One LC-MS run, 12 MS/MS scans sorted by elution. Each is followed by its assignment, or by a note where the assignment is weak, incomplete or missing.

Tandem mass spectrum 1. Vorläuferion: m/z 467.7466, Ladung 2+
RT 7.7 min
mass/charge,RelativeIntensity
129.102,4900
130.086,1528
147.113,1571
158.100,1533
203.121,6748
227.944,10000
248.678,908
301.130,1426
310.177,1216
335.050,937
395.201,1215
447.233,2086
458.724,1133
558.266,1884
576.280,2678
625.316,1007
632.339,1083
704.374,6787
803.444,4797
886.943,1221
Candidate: MVKEHYK 0.99
PTMs: none | Error: +4.7 ppm | Precursor neutral mass: 933.479 Da
Ions assigned:
y5 704.37
a2 203.12
y1-H2O 129.10
y6 803.44
y4 576.28
y3 447.23
y4-H2O 558.27
y1 147.11
y1-NH3 130.09
internal HY 301.13
y2 310.18
b5 625.32

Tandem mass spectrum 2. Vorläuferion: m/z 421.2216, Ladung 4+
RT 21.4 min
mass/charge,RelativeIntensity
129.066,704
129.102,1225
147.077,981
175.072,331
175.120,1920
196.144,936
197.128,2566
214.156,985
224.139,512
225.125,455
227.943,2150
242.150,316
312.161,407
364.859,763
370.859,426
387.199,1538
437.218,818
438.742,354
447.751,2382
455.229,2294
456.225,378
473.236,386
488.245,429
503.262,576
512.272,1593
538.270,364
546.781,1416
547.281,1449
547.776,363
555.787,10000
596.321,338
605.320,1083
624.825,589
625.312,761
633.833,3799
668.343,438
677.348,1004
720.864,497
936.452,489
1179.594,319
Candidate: QLSSGVSEIRHTPDR 0.99
PTMs: none | Error: +1.8 ppm | Precursor neutral mass: 1680.857 Da
Ions assigned:
y9²⁺ 555.79
y11²⁺ 633.83
y7²⁺ 447.75
b5-H2O 455.23
y1 175.12
y8²⁺ 512.27
y3 387.20
y9-H2O²⁺ isotope 547.28
y9-H2O²⁺ 546.78
y10²⁺ 605.32
y12²⁺ 677.35
a2 214.16
internal SS-CO 147.08
y5 625.31
y11-H2O²⁺ 624.83
b14³⁺ 503.26
b2-H2O 224.14
y13²⁺ 720.86
b2-NH3 225.13
y12-H2O²⁺ 668.34
y4 488.25
y9³⁺ 370.86
b5 473.24
y7-H2O²⁺ 438.74
y10-H2O²⁺ 596.32
internal SS 175.07
b2 242.15

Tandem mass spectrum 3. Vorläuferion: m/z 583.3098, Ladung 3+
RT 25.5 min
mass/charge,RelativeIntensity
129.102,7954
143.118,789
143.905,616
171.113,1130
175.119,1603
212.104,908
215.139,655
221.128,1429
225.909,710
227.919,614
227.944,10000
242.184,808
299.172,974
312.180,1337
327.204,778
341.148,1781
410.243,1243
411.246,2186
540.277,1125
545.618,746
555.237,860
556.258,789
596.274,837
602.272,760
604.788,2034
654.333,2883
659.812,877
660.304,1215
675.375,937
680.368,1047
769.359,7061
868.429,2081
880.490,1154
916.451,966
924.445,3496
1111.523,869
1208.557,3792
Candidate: IKGIQPNEVDNEVHR 0.99
PTMs: none | Error: +3.6 ppm | Precursor neutral mass: 1746.908 Da
Ions assigned:
y6 769.36
y10 1208.56
y5 654.33
y3 411.25
y7 868.43
y10²⁺ 604.79
internal PNE 341.15
y1 175.12
y2 312.18
y11-NH3²⁺ 660.30
b8 880.49
internal GI 171.11
internal GIQ 299.17
internal PN 212.10
y11-H2O²⁺ 659.81
y9 1111.52
y10-NH3²⁺ 596.27
b2 242.18
internal GI-CO 143.12
y9²⁺ 556.26
y14³⁺ 545.62

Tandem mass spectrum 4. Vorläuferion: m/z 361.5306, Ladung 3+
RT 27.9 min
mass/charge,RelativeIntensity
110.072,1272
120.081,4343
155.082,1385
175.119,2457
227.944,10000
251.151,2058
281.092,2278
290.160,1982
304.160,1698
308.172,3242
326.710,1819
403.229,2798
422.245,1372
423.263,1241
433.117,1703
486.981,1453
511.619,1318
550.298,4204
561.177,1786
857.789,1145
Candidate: HLGPQFVER 0.99
PTMs: none | Error: +2.9 ppm | Precursor neutral mass: 1081.570 Da
Ions assigned:
imm. F 120.08
y4 550.30
b3 308.17
y3 403.23
y1 175.12
b2 251.15
b3-H2O 290.16
y2 304.16
internal GP 155.08
imm. H 110.07

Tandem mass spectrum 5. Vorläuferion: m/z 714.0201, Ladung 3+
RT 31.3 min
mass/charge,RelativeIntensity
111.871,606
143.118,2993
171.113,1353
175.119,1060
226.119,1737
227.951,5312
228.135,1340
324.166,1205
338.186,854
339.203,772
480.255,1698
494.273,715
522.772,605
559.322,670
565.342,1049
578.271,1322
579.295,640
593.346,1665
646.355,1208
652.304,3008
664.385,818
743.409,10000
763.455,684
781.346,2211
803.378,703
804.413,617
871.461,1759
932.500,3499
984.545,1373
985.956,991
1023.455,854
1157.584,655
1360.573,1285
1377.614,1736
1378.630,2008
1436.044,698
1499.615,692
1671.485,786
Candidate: AVGLVSHVPEQNQEGDAAYR 0.99
PTMs: none | Error: +1.9 ppm | Precursor neutral mass: 2139.038 Da
Ions assigned:
y6 652.30
a2 143.12
y7 781.35
y12 1377.61
y4 480.26
b2 171.11
b3 228.14
y12-NH3 1360.57
b7-H2O 646.36
internal VSH 324.17
y1 175.12
y2 338.19
y9 1023.46
b7 664.39
b8 763.46
Likely co-fragmented peptide: LLQPHSQQPQLQPSPVTSR [z=3] - y5 559.32, y7 743.41, y8 871.46, b8 932.50, y9 984.55

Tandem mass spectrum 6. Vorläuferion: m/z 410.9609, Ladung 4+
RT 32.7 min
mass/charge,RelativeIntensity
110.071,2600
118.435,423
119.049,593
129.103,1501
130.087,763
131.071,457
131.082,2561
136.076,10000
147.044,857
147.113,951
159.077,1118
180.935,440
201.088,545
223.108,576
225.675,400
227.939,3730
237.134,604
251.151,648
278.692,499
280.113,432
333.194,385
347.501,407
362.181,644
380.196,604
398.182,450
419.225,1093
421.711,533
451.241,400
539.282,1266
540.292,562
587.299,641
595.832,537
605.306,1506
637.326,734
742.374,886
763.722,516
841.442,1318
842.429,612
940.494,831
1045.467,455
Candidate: YSAELHVVHWNSAK 0.99
PTMs: none | Error: +2.3 ppm | Precursor neutral mass: 1639.814 Da
Ions assigned:
imm. Y 136.08
imm. H 110.07
internal SA-CO 131.08
y5 605.31
y1-H2O 129.10
y7 841.44
y9²⁺ 539.28
internal SA 159.08
y4 419.23
y1 147.11
y6 742.37
y8 940.49
y1-NH3 130.09
internal LH 251.15
internal ELH-H2O 362.18
y5-H2O 587.30
internal HV 237.13
internal ELH 380.20
a2 223.11
internal AE 201.09
y10²⁺ 595.83

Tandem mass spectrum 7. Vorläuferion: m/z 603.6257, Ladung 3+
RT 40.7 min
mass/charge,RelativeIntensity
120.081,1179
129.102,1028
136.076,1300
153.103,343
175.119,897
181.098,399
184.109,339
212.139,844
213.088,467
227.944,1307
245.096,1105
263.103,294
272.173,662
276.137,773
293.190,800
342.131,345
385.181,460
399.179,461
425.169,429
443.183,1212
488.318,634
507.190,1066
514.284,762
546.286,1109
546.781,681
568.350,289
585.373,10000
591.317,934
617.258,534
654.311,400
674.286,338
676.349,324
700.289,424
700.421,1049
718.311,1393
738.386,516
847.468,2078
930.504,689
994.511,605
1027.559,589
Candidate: M(ox)KPDETPM(ox)FDPSLLR 0.99
PTMs: oxidation on M1 and oxidation on M8 | Error: +3.8 ppm | Precursor neutral mass: 1807.855 Da
Ions assigned:
y5 585.37
y7 847.47
b6 718.31
imm. F 120.08
y9²⁺ 546.29
internal PM(ox) 245.10
internal PM(ox)FD 507.19
y1 175.12
b2-CH4SO 212.14
y5²⁺ 293.19
b2 276.14
y9-CH4SO²⁺ 514.28
y8-CH4SO 930.50
y4 488.32
y8 994.51
y9-CH4SO 1027.56
b5 617.26
internal PD 213.09
b7-H2O²⁺ 399.18
b6-H2O 700.29
b6-CH4SO 654.31
internal PDE 342.13
internal FD 263.10
y5-NH3 568.35

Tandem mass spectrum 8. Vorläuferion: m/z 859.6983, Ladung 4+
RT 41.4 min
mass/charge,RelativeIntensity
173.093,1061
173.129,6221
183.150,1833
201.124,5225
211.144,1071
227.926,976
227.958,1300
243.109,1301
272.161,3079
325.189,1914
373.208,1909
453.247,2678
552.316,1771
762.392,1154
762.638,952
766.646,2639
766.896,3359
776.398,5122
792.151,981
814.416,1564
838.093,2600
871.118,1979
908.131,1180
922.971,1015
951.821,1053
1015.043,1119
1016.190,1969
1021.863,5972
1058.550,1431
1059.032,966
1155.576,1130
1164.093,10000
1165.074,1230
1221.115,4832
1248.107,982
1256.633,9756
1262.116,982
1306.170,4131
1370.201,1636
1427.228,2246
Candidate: TVATPLNQVANPNSAIFGGARPREEVVNKEQE 0.90
PTMs: none | Error: +2.9 ppm | Precursor neutral mass: 3434.764 Da
Ions assigned:
y21²⁺ 1164.09
y23²⁺ 1256.63
a2 173.13
y28³⁺ 1021.86
b2 201.12
y21³⁺ 776.40
y22²⁺ 1221.12
y24²⁺ 1306.17
b3 272.16
internal PLNQ 453.25
y23³⁺ 838.09
y26²⁺ 1427.23
y24³⁺ 871.12
internal PLN 325.19
b4 373.21
internal PL-CO 183.15
internal PLNQV 552.32
y25²⁺ 1370.20
y22³⁺ 814.42
y19²⁺ 1058.55
internal NQ 243.11
y21-NH3²⁺ 1155.58
y18²⁺ 1015.04
internal PL 211.14
internal AT 173.09
y26³⁺ 951.82
y16²⁺ 922.97
y23-NH3²⁺ 1248.11

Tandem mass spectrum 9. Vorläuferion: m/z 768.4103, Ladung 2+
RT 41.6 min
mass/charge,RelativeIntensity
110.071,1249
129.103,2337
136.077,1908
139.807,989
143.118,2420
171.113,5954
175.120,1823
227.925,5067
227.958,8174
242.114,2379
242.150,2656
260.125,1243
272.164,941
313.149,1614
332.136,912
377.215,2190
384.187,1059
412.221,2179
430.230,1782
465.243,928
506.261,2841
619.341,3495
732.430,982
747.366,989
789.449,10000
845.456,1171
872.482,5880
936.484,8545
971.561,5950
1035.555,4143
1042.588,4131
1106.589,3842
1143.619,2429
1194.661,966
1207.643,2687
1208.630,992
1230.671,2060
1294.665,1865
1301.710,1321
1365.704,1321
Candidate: VAASTAVM(ox)GLIETTR 0.99
PTMs: oxidation on M8 | Error: +2.3 ppm | Precursor neutral mass: 1534.806 Da
Ions assigned:
y7 789.45
y8 936.48
b2 171.11
y8-CH4SO 872.48
y9 1035.56
y10-CH4SO 1042.59
y10 1106.59
y5 619.34
y4 506.26
y11 1207.64
b3 242.15
a2 143.12
internal AST-H2O 242.11
y3 377.22
b5-H2O 412.22
y12-CH4SO 1230.67
y12 1294.67
y1 175.12
b5 430.23
y13-CH4SO 1301.71
y13 1365.70
internal AST 260.13
b8 747.37
y6 732.43

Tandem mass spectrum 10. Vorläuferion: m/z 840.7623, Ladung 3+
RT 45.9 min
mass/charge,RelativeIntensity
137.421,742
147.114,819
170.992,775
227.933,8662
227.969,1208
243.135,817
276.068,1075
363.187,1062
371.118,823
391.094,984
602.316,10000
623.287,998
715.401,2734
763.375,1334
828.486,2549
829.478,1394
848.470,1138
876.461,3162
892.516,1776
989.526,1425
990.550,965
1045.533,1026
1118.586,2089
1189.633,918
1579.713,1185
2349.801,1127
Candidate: ARVYEGSILEADC(cam)DILIPAASEK 0.99
PTMs: carbamidomethylation on C13 | Error: +2.9 ppm | Precursor neutral mass: 2519.265 Da
Ions assigned:
y6 602.32
b8 876.46
y7 715.40
y8 828.49
b10 1118.59
b7 763.38
b14 1579.71
a8 848.47
internal DC(cam) 276.07
y3 363.19
internal DC(cam)D 391.09
b11 1189.63
y1 147.11
internal LE 243.14

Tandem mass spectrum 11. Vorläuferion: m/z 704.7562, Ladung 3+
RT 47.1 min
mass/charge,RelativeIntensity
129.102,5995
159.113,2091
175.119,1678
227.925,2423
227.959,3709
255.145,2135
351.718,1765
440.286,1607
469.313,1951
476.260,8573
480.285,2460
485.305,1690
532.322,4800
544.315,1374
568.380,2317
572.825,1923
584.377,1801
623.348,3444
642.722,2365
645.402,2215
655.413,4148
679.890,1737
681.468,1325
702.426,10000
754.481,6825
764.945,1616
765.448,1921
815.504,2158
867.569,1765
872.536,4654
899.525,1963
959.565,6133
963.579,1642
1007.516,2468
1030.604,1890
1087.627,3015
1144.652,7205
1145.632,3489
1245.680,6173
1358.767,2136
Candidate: SVKGLVAVITGGASGLGLGTAKR 0.99
PTMs: none | Error: +2.0 ppm | Precursor neutral mass: 2111.247 Da
Ions assigned:
y7 702.43
y13 1144.65
b8 754.48
y14 1245.68
y10 959.57
y5 532.32
y9 872.54
b7 655.41
y14²⁺ 623.35
y12 1087.63
y10²⁺ 480.29
y21³⁺ 642.72
y6 645.40
y8 815.50
y15 1358.77
a2 159.11
y20²⁺ 899.53
y13²⁺ 572.83
y17²⁺ isotope 765.45
y11 1030.60
b6 584.38
y7²⁺ 351.72
b9 867.57
y15²⁺ 679.89
b5 485.31
y1 175.12
y21²⁺ 963.58
y17²⁺ 764.95
y12²⁺ 544.32

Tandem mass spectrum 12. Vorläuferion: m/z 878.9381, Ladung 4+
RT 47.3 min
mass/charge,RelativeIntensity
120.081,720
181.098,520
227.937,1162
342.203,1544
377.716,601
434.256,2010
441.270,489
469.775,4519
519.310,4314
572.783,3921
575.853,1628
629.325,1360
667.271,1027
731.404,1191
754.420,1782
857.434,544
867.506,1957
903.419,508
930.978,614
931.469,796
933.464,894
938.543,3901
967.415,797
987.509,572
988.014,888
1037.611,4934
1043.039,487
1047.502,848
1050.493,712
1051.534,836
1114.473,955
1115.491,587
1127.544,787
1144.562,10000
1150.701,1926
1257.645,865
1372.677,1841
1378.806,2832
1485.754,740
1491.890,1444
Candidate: QGAKLELGGGPWGNKGYFIQPTVFSNVTDEM(ox)R 0.60
Precursor neutral mass: 3511.723 Da
Ions assigned:
y5 667.27
y9 1114.47
b19²⁺ isotope 988.01
b20²⁺ 1051.53
y8 967.42
imm. F 120.08
b18²⁺ 930.98
b19²⁺ 987.51
b17²⁺ 857.43
b20-NH3²⁺ 1043.04

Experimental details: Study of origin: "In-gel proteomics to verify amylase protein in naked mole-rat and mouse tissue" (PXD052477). Species listed for the study: Mus musculus and Heterocephalus glaber. Protease used: trypsin. The measurements used Orbitrap Exploris 480 as the mass spectrometer and HCD for fragmentation.